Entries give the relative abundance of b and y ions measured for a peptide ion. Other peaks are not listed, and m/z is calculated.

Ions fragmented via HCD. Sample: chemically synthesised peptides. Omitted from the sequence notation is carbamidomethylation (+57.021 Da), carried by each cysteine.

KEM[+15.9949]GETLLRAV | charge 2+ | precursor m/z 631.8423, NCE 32
118.086	5	y1
189.123	6	y2
258.145	21	b2
345.224	22	y3
405.180	9	b3
458.309	24	y4
503.273	2	y9^2
537.784	23	b9^2
567.795	6	y10^2
571.393	27	y5
573.303	13	b10^2
591.244	7	b5
672.440	67	y6
692.292	6	b6
801.483	20	y7
805.376	10	b7
858.504	100	y8
918.460	6	b8
1005.540	66	y9
1134.582	57	y10

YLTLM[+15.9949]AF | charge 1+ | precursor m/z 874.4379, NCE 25
166.086	7	y1
277.155	18	b2
378.202	31	b3
384.159	100	y3
491.286	14	b4
497.243	33	y4
598.291	22	y5
638.322	29	b5
709.359	31	b6

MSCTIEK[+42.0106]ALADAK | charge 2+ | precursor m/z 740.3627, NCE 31
147.113	12	y1
218.150	28	y2
219.080	19	b2
333.177	27	y3
379.110	7	b3
404.214	34	y4
480.158	8	b4
517.298	25	y5
588.335	44	y6
631.326	9	y11^2
758.441	41	y7
887.483	100	y8
963.427	2	b8
1000.567	56	y9
1101.615	58	y10
1261.646	14	y11
1348.678	16	y12

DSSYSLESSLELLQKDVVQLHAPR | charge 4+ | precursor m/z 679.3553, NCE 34
175.119	17	y1
203.066	36	b2
240.638	13	y4^2
272.172	38	y2
290.098	19	b3
297.180	10	y5^2
343.209	49	y3
410.743	9	y7^2
460.277	12	y8^2
480.268	83	y4
517.791	9	y9^2
581.838	21	y10^2
587.012	8	y15^3
593.352	40	y5
616.023	12	y16^3
645.034	26	y17^3
645.867	17	y11^2
688.048	35	y18^3
702.410	32	y12^2
721.410	53	y6
725.743	12	y19^3
754.753	18	y20^3
758.952	51	y13^2
820.479	36	y7
823.473	55	y14^2
880.015	25	y15^2
919.547	18	y8
923.531	35	y16^2
967.047	100	y17^2
1031.568	87	y18^2
1034.574	45	y9
1088.110	18	y19^2
1131.626	26	y20^2
1162.669	22	y10
1290.728	22	y11
1403.812	12	y12